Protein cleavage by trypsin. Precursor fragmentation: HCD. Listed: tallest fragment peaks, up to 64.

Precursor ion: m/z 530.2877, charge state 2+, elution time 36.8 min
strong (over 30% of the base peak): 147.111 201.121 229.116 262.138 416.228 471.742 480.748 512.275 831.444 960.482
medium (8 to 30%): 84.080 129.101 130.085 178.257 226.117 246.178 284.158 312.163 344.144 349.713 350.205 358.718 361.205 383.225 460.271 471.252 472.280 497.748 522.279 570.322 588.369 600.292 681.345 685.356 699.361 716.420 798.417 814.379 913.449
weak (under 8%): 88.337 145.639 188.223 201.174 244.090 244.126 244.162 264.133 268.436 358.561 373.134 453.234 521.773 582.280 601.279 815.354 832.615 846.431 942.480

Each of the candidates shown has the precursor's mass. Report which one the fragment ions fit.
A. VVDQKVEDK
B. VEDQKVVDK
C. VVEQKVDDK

(B)
b and y ion matches: 6 for A, 16 for B and 5 for C.

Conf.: 99%
Peak labels: immonium K-NH3 = 84.08, y1-H2O+ = 129.10, y1-NH3+ = 130.09, y1+ = 147.11, a2+ = 201.12, b2+ = 229.12, internal-DQ = 244.09, y2-H2O+ = 244.13, y2+ = 262.14, b3+ = 344.14, y6-H2O++ = 349.71, y6-NH3++ = 350.21, y6++ = 358.72, y3+ = 361.21, internal-EDQ = 373.13, y7++ = 416.23, y4+ = 460.27, internal-DQKV = 471.25, y8-H2O++ = 471.74, y8++ = 480.75, prec-NH3++ = 521.77, prec-NH3++ isotope = 522.28, b5-H2O+ = 582.28, y5+ = 588.37, b5+ = 600.29, b6-H2O+ = 681.35, b6+ = 699.36, y6+ = 716.42, b7+ = 798.42, y7+ = 831.44, b8+ = 913.45, y8-H2O+ = 942.48, y8+ = 960.48